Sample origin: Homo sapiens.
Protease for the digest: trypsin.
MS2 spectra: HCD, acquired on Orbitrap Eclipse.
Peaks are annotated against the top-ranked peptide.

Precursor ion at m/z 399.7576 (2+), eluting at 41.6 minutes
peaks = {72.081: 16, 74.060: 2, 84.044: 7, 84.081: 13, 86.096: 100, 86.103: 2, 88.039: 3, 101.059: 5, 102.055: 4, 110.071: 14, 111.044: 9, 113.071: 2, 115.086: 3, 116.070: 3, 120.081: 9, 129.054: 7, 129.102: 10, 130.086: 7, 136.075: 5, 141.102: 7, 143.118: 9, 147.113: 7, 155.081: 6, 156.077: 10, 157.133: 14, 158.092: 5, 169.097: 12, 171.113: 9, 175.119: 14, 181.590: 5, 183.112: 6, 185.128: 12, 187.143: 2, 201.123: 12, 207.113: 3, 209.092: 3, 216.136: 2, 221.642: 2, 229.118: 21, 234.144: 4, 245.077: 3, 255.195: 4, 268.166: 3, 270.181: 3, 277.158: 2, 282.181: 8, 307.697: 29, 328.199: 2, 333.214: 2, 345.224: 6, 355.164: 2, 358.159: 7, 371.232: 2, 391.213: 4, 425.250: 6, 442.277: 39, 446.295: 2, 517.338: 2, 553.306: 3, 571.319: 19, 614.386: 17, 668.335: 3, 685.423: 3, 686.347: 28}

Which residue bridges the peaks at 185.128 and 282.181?
Gap: 97.053 | Match: proline (P) | Residue mass: 97.053

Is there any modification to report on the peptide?
No modifications to list.

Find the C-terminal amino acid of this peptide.
Lysine (K).

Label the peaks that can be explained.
[(147.113, "y1"), (234.144, "y2"), (333.214, "y3"), (446.295, "y4"), (517.338, "y5"), (614.386, "y6"), (307.697, "y6^2"), (685.423, "y7"), (185.128, "b2"), (282.181, "b3"), (129.102, "y1-H2O"), (130.086, "y1-NH3"), (216.136, "y2-H2O"), (157.133, "a2"), (72.081, "immonium V"), (84.081, "immonium K-NH3"), (86.096, "immonium L/I")]

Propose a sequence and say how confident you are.
IAPALVSK [0.99]

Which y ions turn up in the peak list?
y1, y2, y3, y4, y5, y6 and y7.

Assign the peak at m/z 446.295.
That peak, m/z 446.295, is y4: the last 4 residues (LVSK), charge 1+.